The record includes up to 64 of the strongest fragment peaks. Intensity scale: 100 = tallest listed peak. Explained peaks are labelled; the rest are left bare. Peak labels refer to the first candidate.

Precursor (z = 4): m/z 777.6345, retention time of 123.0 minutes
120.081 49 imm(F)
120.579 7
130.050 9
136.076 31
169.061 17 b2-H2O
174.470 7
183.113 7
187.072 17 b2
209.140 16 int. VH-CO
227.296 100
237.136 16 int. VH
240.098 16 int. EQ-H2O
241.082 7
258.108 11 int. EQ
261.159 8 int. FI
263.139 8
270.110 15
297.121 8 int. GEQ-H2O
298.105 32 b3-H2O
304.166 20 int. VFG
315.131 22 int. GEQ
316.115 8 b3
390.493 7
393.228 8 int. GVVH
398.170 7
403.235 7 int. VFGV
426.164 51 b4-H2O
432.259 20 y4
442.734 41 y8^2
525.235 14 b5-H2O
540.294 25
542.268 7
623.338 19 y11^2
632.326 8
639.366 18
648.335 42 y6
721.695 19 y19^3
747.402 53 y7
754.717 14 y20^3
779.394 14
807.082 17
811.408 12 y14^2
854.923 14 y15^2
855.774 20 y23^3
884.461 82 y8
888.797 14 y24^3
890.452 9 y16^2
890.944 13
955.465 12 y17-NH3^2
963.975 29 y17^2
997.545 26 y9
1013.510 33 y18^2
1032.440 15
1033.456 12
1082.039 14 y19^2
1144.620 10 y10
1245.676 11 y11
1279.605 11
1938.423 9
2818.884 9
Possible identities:
* EGEQVFGVVHVFASFNDTFIHVTDLSGR - 0.99
PTMs: none
Elemental formula: C141H207N37O43
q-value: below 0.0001

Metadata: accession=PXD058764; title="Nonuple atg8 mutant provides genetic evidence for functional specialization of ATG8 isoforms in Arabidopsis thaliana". Sampled organism(s): Arabidopsis thaliana. Experimental condition: strain: Col-0; material: seedlings, 7-day-old; extract: streptavidin pull-down of biotinylated proteins, on-bead trypsin digest. Peptides were generated by digestion with trypsin. Acquisition: HCD on Orbitrap Exploris 480.